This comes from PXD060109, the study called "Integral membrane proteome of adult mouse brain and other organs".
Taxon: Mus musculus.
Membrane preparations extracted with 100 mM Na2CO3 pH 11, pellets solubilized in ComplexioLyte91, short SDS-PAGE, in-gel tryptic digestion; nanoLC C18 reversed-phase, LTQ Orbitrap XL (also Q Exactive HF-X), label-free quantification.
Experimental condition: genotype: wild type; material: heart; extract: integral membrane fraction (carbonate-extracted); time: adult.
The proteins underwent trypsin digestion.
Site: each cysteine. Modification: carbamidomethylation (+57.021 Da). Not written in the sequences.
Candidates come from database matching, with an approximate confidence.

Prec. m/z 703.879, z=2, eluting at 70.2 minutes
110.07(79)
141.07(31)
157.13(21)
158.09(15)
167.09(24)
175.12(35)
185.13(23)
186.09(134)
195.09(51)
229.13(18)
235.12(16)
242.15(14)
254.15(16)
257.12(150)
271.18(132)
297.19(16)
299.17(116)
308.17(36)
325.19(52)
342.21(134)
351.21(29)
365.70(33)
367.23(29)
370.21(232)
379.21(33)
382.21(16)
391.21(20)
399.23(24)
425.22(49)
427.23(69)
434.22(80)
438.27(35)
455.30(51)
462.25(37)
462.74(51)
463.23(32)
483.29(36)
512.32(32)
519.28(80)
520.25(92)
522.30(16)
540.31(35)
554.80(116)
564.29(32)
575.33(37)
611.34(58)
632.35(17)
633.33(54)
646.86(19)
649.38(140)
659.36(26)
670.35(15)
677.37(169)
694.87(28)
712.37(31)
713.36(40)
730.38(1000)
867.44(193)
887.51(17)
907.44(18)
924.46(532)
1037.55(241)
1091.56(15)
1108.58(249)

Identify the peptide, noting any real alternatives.
GGAIALGHPLGGSGSR
Estimated probability: 0.99

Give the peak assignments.
730.38 [y8]; 924.46 [y10]; 1108.58 [y12]; 1037.55 [y11]; 370.21 [b5]; 867.44 [y9]; 677.37 [b8]; 649.38 [a8]; 186.09 [b3]; 342.21 [a5]; 271.18 [a4]; 299.17 [b4]; 554.80 [y12 2+]; 520.25 [y6]; 519.28 [y11 2+]; 434.22 [y9 2+]; 110.07 [Imm-H]; 611.34 [y13 2+]; 633.33 [y7]; 325.19 [internal-PLGG]; 195.09 [internal-GH]; 455.30 [a6]; 462.74 [y10 2+]; 425.22 [y9-H2O 2+]; 713.36 [y8-NH3]; 483.29 [b6]; 308.17 [internal-LGH]; 540.31 [b7]; 175.12 [y1]; 379.21 [internal-ALGH]; 365.70 [y8 2+]; 512.32 [a7]; 463.23 [y5]; 712.37 [y8-H2O]; 694.87 [precursor-H2O 2+]; 659.36 [b8-H2O]; 167.09 [internal-GH-CO]; 185.13 [internal-AI]; 157.13 [internal-AI-CO]; 646.86 [y14 2+]; 907.44 [y10-NH3]; 887.51 [b10]; 522.30 [b7-H2O]; 235.12 [internal-HP]; 1091.56 [y12-NH3]; 158.09 [a3]; 242.15 [internal-GAI]

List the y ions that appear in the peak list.
y1, y5, y6, y7, y8, y9, y10, y11, y12, y13 and y14.